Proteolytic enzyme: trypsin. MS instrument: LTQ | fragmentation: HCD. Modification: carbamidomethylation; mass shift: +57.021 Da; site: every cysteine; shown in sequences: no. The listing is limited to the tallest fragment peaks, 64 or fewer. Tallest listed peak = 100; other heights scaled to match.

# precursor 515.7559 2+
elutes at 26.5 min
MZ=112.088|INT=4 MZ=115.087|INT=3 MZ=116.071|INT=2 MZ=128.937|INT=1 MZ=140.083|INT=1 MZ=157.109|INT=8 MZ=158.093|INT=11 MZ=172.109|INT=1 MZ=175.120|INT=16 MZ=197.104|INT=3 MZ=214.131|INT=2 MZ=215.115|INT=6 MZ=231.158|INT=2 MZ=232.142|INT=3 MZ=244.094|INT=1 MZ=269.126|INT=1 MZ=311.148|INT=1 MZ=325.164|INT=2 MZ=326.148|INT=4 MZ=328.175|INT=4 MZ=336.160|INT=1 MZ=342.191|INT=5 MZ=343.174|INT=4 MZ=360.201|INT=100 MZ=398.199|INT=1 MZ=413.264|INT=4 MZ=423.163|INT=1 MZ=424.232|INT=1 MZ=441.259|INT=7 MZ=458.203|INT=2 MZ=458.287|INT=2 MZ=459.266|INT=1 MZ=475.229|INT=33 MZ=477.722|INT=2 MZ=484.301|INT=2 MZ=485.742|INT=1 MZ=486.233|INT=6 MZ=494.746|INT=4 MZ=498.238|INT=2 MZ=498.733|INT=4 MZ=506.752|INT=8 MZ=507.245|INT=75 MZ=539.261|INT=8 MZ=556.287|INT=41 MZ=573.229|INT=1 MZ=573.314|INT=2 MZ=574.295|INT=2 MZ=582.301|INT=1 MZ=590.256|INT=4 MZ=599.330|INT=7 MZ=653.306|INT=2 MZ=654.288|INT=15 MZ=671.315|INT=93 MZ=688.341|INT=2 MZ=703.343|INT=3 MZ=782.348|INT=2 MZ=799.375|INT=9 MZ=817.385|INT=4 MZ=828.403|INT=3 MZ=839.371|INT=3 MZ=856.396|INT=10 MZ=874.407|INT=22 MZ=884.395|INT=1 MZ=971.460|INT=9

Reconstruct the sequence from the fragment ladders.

Precursor (2+) at m/z 515.7559: neutral mass 1029.497 Da.

The y series goes from the C-terminus, and its starting value is water plus a proton (19.018):
y1 175.120: +156.102 = R
y2 232.142: +57.022 = G
y3 360.201: +128.059 = Q
y4 475.229: +115.028 = D
y5 590.256: +115.027 = D
y6 703.343: +113.087 = L/I
y7 817.385: +114.042 = N
y8 874.407: +57.022 = G
Last y ion to whole peptide (MH+): 156.10 = R

b ladder, starting at 1.007 for a proton, read from the N-terminus:
b2 214.131: +213.124 = perhaps G + R, or N + V (order unknown)
b3 328.175: +114.044 = N
b4 441.259: +113.084 = L/I
b5 556.287: +115.028 = D
b6 671.315: +115.028 = D
b7 799.375: +128.060 = Q
b8 856.396: +57.021 = G
How far from the last b ion to MH+ minus water? 156.10 = R

We match the spectrum to RGNLDDQGR, calculated mass 1029.495 Da. The masses do not tell L from I, so that choice is not read from the ladders.

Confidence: 99%
Fragment annotation: 175.120 is y1+ | 232.142 is y2+ | 360.201 is y3+ | 475.229 is y4+ | 590.256 is y5+ | 703.343 is y6+ | 817.385 is y7+ | 874.407 is y8+ | 214.131 is b2+ | 328.175 is b3+ | 441.259 is b4+ | 556.287 is b5+ | 671.315 is b6+ | 336.160 is b6++ | 799.375 is b7+ | 856.396 is b8+ | 157.109 is y1-H2O+ | 158.093 is y1-NH3+ | 215.115 is y2-NH3+ | 342.191 is y3-H2O+ | 343.174 is y3-NH3+ | 458.203 is y4-NH3+ | 573.229 is y5-NH3+ | 197.104 is b2-NH3+ | 311.148 is b3-NH3+ | 424.232 is b4-NH3+ | 539.261 is b5-NH3+ | 653.306 is b6-H2O+ | 654.288 is b6-NH3+ | 782.348 is b7-NH3+ | 839.371 is b8-NH3+ | 413.264 is a4+ | 828.403 is a8+ | 506.752 is prec-H2O++ | 507.245 is prec-NH3++ | 244.094 is int(DQ) | 112.088 is imm R-NH3